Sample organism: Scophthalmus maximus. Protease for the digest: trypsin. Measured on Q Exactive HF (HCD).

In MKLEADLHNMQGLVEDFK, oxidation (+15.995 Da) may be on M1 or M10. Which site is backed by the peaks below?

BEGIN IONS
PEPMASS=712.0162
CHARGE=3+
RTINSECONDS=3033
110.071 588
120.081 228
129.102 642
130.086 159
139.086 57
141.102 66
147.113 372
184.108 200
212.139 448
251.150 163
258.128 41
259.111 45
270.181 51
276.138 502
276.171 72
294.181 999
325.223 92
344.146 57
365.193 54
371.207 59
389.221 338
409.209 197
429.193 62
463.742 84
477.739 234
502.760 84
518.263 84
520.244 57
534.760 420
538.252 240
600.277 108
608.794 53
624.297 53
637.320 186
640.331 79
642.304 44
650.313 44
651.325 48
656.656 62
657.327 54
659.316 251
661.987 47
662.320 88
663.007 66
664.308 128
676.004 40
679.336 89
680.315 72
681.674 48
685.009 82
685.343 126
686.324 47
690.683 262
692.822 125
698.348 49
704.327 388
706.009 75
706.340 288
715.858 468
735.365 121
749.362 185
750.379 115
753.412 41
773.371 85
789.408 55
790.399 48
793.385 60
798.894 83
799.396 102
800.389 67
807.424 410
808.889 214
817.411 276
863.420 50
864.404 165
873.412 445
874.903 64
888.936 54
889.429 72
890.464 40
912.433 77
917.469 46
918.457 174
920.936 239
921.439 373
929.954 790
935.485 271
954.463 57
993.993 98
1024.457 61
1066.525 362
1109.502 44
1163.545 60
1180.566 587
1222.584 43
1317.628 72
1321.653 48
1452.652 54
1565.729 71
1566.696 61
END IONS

The modification sits at M1, so the peptide is M[+15.9949]KLEADLHNMQGLVEDFK. A fit to b2+ at 276.138, y16++ at 929.954 and y10+ at 1180.566 is obtained with M1 and not with M10.

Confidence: confident, 99%
Peaks accounted for: 147.113 (y1+), 294.181 (y2+), 409.209 (y3+), 538.252 (y4+), 637.320 (y5+), 807.424 (y7+), 935.485 (y8+), 1066.525 (y9+), 1180.566 (y10+), 1317.628 (y11+), 659.316 (y11++), 715.858 (y12++), 773.371 (y13++), 808.889 (y14++), 873.412 (y15++), 929.954 (y16++), 993.993 (y17++), 663.007 (y17+++), 276.138 (b2+), 389.221 (b3+), 518.263 (b4+), 704.327 (b6+), 817.411 (b7+), 954.463 (b8+), 477.739 (b8++), 534.760 (b9++), 600.277 (b10++), 664.308 (b11++), 692.822 (b12++), 749.362 (b13++), 798.894 (b14++), 863.420 (b15++), 920.936 (b16++), 129.102 (y1-H2O+), 130.086 (y1-NH3+), 276.171 (y2-H2O+), 520.244 (y4-H2O+), 789.408 (y7-H2O+), 790.399 (y7-NH3+), 917.469 (y8-H2O+), 918.457 (y8-NH3+), 1163.545 (y10-NH3+), 650.313 (y11-H2O++), 864.404 (y15-H2O++), 921.439 (y16-NH3++), 212.139 (b2-CH4SO+), 258.128 (b2-H2O+), 259.111 (b2-NH3+), 325.223 (b3-CH4SO+), 371.207 (b3-H2O+), 640.331 (b6-CH4SO+), 686.324 (b6-H2O+), 753.412 (b7-CH4SO+), 799.396 (b7-H2O+), 800.389 (b7-NH3+), 690.683 (precursor-CH4SO+++), 706.009 (precursor-H2O+++), 706.340 (precursor-NH3+++), 251.150 (internal LH), 270.181 (internal GLV), 344.146 (internal VED), 365.193 (internal LHN), 110.071 (imm(H)), 120.081 (imm(F))